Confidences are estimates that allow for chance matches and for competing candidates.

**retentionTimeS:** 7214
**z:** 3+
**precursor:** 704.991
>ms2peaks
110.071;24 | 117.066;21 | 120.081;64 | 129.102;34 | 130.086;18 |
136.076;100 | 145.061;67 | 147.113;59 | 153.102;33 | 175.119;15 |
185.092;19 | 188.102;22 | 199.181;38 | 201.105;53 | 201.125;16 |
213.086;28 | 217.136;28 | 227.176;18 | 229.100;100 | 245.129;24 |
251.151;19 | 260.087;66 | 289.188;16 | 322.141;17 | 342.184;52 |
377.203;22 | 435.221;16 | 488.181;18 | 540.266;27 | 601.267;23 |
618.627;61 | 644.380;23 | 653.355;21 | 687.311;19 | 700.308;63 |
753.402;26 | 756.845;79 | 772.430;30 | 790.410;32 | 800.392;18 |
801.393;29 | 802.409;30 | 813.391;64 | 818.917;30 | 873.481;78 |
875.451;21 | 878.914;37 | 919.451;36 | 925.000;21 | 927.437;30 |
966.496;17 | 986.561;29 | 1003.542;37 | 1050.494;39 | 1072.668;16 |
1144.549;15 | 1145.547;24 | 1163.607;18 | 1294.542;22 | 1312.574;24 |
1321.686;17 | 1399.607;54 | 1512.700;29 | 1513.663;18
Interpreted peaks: 147.113 -> y1 | 377.203 -> y3 | 540.266 -> y4 | 653.355 -> y5 | 790.410 -> y6 | 919.451 -> y7 | 1050.494 -> y8 | 1312.574 -> y10 | 1399.607 -> y11 | 700.308 -> y11^2 | 1512.700 -> y12 | 756.845 -> y12^2 | 813.391 -> y13^2 | 878.914 -> y14^2 | 927.437 -> y15^2 | 618.627 -> y15^3 | 145.061 -> b2 | 260.087 -> b3 | 488.181 -> b5 | 601.267 -> b6 | 129.102 -> y1-H2O | 130.086 -> y1-NH3 | 117.066 -> a2 | 185.092 -> DP-CO internal | 199.181 -> IL-CO internal | 201.105 -> PM-CO internal | 201.125 -> LS internal | 213.086 -> DP internal | 227.176 -> IL internal | 229.100 -> PM internal | 251.151 -> HL internal | 342.184 -> PMI internal | 110.071 -> immonium H | 136.076 -> immonium Y
First choice: SGDPMILSC(+45.99)LMEHLYTEK
How sure: 0.99
Competing matches: none
Modified residues: methylthio (MMTS) blocking on C9
Share of listed intensity explained: 64%
Backbone bonds with an ion: 14 of 17
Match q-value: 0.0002
From protein: Golgi apparatus protein 1 (Glg1, Q62638)
Position in protein: 512-529
Organism: Rattus norvegicus
Observed mass: 2111.951 Da

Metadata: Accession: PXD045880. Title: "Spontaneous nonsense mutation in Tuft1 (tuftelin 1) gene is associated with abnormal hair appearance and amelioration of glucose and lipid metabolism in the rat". The origin of the sample is Rattus norvegicus. The digest was prepared with trypsin. Instrument: Orbitrap Exploris 480; fragmentation: HCD.